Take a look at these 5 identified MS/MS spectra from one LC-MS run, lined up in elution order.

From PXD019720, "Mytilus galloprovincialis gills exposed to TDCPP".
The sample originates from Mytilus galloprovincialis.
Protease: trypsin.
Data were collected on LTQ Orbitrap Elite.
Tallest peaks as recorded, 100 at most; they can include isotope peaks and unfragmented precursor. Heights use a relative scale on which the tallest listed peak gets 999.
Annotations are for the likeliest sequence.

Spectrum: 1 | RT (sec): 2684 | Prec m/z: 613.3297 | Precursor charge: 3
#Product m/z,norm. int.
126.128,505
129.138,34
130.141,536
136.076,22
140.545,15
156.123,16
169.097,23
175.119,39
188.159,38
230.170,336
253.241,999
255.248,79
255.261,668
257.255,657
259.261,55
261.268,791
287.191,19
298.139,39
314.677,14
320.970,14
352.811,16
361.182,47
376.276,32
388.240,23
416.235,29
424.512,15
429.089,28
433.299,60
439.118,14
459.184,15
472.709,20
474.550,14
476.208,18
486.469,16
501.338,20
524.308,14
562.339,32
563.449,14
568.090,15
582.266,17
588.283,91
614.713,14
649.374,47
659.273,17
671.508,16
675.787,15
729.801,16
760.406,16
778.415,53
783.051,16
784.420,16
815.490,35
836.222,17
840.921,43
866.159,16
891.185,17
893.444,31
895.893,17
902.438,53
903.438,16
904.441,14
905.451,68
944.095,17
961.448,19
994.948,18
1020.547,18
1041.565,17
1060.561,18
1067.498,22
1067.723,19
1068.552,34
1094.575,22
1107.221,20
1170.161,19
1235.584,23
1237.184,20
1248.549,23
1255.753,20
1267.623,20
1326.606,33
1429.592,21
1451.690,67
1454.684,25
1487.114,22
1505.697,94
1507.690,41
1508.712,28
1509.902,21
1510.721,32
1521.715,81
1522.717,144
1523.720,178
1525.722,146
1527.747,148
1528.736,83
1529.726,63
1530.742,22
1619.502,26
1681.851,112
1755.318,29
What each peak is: 376.276 y1; 433.299 y2; 562.339 y3; 649.374 y4; 778.415 y5; 893.444 y6; 287.191 b1; 416.235 b2; 588.283 b4; 1060.561 b6; 760.406 y5-H2O; 388.240 a2; 230.170 whole tag; 126.128 reporter ion; 129.138 reporter ion; 130.141 reporter ion
Plausible peptides: {"(tmt)-GEGDK(tmt)DESEGK(tmt)": "very likely"}
Chemical formula: C68[13C]12H131N16[15N]3O29
Explained intensity: 24%
Bonds covered: 9 of 10

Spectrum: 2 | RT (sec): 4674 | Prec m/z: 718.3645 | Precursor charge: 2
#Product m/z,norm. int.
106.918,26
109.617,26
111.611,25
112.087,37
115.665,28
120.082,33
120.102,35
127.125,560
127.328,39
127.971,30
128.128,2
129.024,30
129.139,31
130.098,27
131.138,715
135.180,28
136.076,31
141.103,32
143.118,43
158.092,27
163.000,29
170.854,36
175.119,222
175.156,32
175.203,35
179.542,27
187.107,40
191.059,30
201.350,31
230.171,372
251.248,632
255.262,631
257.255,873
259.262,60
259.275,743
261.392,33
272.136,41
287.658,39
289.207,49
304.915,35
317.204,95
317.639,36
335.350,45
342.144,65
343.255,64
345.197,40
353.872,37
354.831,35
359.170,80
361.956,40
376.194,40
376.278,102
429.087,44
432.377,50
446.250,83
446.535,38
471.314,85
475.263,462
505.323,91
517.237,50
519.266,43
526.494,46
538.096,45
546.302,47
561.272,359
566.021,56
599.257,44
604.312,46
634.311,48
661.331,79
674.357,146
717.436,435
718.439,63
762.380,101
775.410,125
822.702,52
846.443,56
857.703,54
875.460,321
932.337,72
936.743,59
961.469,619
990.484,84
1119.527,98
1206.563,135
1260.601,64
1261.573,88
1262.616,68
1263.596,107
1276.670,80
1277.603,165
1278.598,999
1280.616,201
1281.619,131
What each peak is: 175.119 y1; 376.194 y3; 475.263 y4; 661.331 y6; 762.380 y7; 875.460 y8; 990.484 y9; 1119.527 y10; 317.204 b1; 446.250 b2; 561.272 b3; 674.357 b4; 775.410 b5; 846.443 b6; 961.469 b7; 158.092 y1-NH3; 272.136 y2-NH3; 359.170 y3-NH3; 289.207 a1; 112.087 imm(R-NH3); 230.171 whole tag; 127.125 reporter ion; 128.128 reporter ion; 129.139 reporter ion; 131.138 reporter ion
Plausible peptides: {"(tmt)-SEDLTADVSNR": "near certain"}
Chemical formula: C55[13C]4H99N16[15N]O24
Explained intensity: 38%
Bonds covered: 9 of 10

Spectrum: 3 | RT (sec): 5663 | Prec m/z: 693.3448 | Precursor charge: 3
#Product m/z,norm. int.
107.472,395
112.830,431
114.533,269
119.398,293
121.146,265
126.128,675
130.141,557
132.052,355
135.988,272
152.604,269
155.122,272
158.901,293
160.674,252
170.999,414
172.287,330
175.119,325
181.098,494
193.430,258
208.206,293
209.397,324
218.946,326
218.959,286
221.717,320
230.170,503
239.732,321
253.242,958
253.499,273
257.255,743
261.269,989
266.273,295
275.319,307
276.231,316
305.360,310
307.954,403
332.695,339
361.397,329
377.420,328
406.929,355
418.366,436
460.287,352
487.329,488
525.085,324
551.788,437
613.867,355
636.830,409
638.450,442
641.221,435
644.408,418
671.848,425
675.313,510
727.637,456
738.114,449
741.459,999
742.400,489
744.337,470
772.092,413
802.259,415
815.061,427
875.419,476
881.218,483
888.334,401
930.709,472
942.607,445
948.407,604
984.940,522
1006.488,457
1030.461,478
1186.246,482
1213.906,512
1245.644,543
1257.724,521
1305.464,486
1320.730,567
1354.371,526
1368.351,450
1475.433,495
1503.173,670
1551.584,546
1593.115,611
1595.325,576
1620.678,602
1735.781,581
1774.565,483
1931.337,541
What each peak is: 175.119 y1; 460.287 y4; 644.408 y6; 741.459 y7; 1245.644 y12; 675.313 b5; 948.407 b8; 744.337 b6-H2O; 230.170 whole tag; 126.128 reporter ion; 130.141 reporter ion
Plausible peptides: {"(tmt)-DDAGSSADSSNTPAIIATR": "very likely"}
Chemical formula: C81[13C]4H141N24[15N]O35
Explained intensity: 16%
Bonds covered: 7 of 18

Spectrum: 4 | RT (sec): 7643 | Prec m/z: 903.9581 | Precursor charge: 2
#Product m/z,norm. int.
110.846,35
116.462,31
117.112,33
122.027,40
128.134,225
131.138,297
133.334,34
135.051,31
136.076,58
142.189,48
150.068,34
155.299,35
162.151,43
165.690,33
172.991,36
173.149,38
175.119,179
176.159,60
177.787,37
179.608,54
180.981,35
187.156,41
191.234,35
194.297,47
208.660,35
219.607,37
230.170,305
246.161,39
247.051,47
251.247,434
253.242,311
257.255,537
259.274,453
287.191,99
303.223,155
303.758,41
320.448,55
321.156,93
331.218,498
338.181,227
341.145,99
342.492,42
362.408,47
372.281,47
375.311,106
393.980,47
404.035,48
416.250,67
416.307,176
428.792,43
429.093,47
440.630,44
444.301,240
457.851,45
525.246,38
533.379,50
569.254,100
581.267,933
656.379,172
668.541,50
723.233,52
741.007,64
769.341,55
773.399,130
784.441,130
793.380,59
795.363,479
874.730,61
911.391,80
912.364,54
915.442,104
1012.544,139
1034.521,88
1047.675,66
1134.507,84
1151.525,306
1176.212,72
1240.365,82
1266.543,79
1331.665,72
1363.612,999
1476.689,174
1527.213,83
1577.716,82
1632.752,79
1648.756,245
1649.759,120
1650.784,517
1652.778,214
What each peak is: 175.119 y1; 338.181 y2; 581.267 y5; 795.363 y7; 1151.525 y10; 1266.543 y11; 1363.612 y12; 1476.689 y13; 331.218 b1; 444.301 b2; 656.379 b4; 784.441 b5; 1012.544 b7; 321.156 y2-NH3; 1134.507 y10-NH3; 303.223 a1; 416.307 a2; 341.145 int PDQ; 569.254 int PDQLD; 136.076 imm(Y); 230.170 whole tag; 128.134 reporter ion; 131.138 reporter ion
Plausible peptides: {"(tmt)-TLPDQLDVDGGEYR": "near certain"}
Chemical formula: C75[13C]4H124N19[15N]O28
Explained intensity: 51%
Bonds covered: 9 of 13

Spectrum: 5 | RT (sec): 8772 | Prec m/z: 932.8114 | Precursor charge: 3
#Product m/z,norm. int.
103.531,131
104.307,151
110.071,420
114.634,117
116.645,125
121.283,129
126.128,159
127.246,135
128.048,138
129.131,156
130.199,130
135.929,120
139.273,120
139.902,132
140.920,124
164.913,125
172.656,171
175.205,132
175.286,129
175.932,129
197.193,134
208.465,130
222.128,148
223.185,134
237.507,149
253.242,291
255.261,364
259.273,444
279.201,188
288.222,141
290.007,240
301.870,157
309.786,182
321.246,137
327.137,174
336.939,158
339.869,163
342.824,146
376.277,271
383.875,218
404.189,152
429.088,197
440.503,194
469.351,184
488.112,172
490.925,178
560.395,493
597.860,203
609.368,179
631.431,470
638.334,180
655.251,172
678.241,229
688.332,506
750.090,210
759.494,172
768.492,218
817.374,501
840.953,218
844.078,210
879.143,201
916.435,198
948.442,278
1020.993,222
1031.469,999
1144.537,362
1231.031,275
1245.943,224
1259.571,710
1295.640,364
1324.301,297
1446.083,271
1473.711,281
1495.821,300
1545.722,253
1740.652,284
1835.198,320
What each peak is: 376.277 y1; 560.395 y3; 631.431 y4; 768.492 y5; 688.332 b4; 817.374 b5; 916.435 b6; 1031.469 b7; 1259.571 b9; 1473.711 b11; 110.071 imm(H); 126.128 reporter ion; 129.131 reporter ion
Plausible peptides: {"(tmt)-AEEEEVDIDLTDPDVEHAAIK(tmt)": "near certain"}
Chemical formula: C115[13C]8H196N26[15N]2O45
Explained intensity: 30%
Bonds covered: 10 of 20